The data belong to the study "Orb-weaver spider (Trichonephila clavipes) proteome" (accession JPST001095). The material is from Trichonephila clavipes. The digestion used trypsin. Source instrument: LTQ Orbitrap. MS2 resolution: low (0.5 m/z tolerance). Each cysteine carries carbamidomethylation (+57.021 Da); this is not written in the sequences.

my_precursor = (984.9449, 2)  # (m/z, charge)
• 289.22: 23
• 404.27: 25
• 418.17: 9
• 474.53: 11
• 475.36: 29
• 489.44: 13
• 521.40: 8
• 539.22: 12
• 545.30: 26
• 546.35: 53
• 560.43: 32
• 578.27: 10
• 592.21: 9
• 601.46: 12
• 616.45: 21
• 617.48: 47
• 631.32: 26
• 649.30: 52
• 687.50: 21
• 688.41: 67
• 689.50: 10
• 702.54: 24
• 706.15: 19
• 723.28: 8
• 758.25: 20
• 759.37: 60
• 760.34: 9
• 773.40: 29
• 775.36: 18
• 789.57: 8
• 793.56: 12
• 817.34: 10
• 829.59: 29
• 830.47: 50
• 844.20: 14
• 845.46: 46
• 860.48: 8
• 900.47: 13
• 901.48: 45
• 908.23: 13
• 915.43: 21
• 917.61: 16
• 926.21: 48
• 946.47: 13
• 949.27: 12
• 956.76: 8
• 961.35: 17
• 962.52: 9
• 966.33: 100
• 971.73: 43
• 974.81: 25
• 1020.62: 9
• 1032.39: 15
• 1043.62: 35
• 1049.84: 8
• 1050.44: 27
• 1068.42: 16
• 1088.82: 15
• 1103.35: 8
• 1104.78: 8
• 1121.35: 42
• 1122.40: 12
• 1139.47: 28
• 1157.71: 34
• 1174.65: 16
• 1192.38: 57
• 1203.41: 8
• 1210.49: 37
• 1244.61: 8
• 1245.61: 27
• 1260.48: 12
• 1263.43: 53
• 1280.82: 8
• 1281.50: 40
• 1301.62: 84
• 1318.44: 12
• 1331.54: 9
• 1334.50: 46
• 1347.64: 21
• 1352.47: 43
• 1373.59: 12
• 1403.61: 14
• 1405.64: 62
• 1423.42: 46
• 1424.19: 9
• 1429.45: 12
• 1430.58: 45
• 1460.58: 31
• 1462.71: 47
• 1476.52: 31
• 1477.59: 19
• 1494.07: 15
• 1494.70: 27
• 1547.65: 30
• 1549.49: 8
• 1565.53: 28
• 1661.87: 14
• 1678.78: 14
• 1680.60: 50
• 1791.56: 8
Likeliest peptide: no reliable match
Measured neutral mass: 1967.875 Da